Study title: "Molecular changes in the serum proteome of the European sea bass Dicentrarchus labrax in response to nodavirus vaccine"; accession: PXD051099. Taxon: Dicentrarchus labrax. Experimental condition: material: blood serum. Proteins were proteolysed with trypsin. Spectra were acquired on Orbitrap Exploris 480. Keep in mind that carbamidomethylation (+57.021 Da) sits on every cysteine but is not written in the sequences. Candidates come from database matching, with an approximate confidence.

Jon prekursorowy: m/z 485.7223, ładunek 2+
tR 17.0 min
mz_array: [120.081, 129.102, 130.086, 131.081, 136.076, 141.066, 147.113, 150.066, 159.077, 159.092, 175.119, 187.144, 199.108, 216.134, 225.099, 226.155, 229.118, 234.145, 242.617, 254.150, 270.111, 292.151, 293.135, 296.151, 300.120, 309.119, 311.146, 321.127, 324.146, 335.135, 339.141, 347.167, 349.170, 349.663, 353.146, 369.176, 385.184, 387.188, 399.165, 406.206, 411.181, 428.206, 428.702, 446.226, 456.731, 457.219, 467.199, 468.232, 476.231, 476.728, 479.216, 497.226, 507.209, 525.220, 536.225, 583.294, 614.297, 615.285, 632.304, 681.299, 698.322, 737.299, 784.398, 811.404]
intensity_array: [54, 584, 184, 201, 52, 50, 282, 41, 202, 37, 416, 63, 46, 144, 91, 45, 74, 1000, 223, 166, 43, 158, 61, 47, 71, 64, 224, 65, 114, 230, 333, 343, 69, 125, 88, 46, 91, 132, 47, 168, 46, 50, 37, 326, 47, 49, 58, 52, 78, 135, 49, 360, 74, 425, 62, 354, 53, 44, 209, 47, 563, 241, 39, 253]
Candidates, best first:
  GGSHWPDSK (confidence 99%)
Modifications: none
Elemental formula: C42H59N13O14
Error: -0.4 ppm
Matched intensity: 49%
Source protein: Complement component c3b, tandem duplicate 1 (LOC127354096, A0A8C4GSL5)
Location: 1334-1342
Assigned peaks:
| m/z | ion |
|---|---|
| 129.102 | y1-H2O+ |
| 130.086 | y1-NH3+ |
| 147.113 | y1+ |
| 159.092 | W immonium |
| 216.134 | y2-H2O+ |
| 234.145 | y2+ |
| 300.120 | internal-PDS |
| 311.146 | a4+ |
| 321.127 | b4-H2O+ |
| 339.141 | b4+ |
| 349.170 | y3+ |
| 385.184 | y6++ |
| 399.165 | internal-WPD |
| 411.181 | internal-SHW |
| 428.702 | y7++ |
| 446.226 | y4+ |
| 497.226 | a5+ |
| 507.209 | b5-H2O+ |
| 525.220 | b5+ |
| 536.225 | internal-HWPD |
| 614.297 | y5-H2O+ |
| 632.304 | y5+ |
| 737.299 | b7+ |
Likely also present: GTLDVHGDR (2+, m/z 485.24): b2+ 159.077, y1+ 175.119, y3+ 347.167, b4+ 387.188, y5+ 583.294, y6+ 698.322, y7+ 811.404